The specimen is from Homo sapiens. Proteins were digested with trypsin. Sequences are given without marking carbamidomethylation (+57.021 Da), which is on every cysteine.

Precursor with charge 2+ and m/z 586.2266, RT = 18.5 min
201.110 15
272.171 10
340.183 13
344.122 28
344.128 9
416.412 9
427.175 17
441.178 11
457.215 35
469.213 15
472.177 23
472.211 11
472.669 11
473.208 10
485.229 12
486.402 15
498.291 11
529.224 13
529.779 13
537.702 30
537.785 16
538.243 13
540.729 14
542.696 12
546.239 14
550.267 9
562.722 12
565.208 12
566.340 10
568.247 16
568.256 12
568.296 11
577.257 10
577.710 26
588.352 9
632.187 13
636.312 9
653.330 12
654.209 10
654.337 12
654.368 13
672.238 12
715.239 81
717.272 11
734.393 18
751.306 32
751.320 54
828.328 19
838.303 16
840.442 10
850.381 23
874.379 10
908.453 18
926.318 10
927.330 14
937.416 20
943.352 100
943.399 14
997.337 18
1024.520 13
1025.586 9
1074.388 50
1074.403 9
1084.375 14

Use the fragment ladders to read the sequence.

The precursor at m/z 586.2266 with charge 2+ has a neutral mass of 1170.439 Da.

y ladder from the C-terminus, baseline water + proton = 19.018:
y? 472.211: +453.193 = a gap (residues unknown)
y? 715.239: +243.028 = Y(+79.97)
y? 828.328: +113.089 = L/I
y? 943.352: +115.024 = D
y? 1074.388: +131.036 = M
Last y ion to whole peptide (MH+): 97.06 = P

The b ladder begins at 1.007 (a proton) and is read from the N-terminus:
b? 344.128: +343.121 = a gap (residues unknown)
b? 457.215: +113.087 = L/I
b? 997.337: +540.122 = a gap (residues unknown)
Delta mass, final b ion to full peptide (MH+ minus water): 156.10 = R

Between the cleavages of b 997.337 and y 472.211, by the precursor mass: 297.09 = a gap that could be C(+57.02) + H

Reading, N- to C-terminus: PMDLY[Phospho](297.09 Da)R (unresolved stretches are given as masses). L stands for leucine or isoleucine, which have the same mass.

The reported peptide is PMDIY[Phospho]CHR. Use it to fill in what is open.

297.09 = C[Carbamidomethyl]H (calculated 297.090)
Its calculated mass is 1170.435 Da, and the precursor gives 1170.439.

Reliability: almost certain, 99%
Fragment matches:
mz,ion
943.35,y6
715.24,y4
1074.39,y7
457.22,b4
537.70,y7 2+
577.71,precursor-NH3 2+
472.18,y6 2+
828.33,y5
997.34,b7
472.21,y3
926.32,y6-NH3
654.21,internal-IY[Phospho]CH
344.13,b3